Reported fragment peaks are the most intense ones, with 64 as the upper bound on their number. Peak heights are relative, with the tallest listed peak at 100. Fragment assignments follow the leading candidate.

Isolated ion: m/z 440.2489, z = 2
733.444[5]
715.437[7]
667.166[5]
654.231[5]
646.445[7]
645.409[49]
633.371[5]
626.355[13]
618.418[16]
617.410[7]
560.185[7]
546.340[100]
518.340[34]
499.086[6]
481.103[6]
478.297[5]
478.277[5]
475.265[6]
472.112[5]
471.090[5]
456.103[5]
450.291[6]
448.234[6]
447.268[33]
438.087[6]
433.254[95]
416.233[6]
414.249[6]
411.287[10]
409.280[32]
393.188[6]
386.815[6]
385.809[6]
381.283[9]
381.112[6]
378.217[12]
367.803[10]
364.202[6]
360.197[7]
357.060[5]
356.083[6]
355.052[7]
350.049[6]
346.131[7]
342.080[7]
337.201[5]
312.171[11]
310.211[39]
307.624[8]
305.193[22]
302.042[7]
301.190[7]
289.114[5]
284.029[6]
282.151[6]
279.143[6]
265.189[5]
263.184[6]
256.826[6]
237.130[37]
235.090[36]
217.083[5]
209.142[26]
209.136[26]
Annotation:
235.090,y2
237.130,b2
433.254,b4
546.340,b5
645.409,b6
217.083,y2-H2O
209.142,a2
518.340,a5
617.410,a6
310.211,internal PVL
409.280,internal VPVL
Candidate: HVPVLVSE
How sure: very likely, 85%
Calculated monoisotopic mass: 878.4862 Da
Mass error: -3.3 ppm
Explained intensity: 52%
Bonds covered: 4 of 7
From protein: Small ribosomal subunit protein uS19 (rpsS, B8H4D8)
Position in protein: 57-64
Specificity: one end was not made by the enzyme

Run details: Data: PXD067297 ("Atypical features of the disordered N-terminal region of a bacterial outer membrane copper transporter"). Sample species: Caulobacter vibrioides NA1000. Caulobacter vibrioides strains with mutated or truncated PcoB (outer membrane copper transporter) and PcoA were compared by proteomics of periplasmic/outer membrane fractions. The study asks how the PcoB N-terminal domain affects PcoA and PcoB abundance and stability. Conditions of this sample: strain: NA1000; medium: PYE. The digestion used trypsin. These spectra were measured on timsTOF Pro.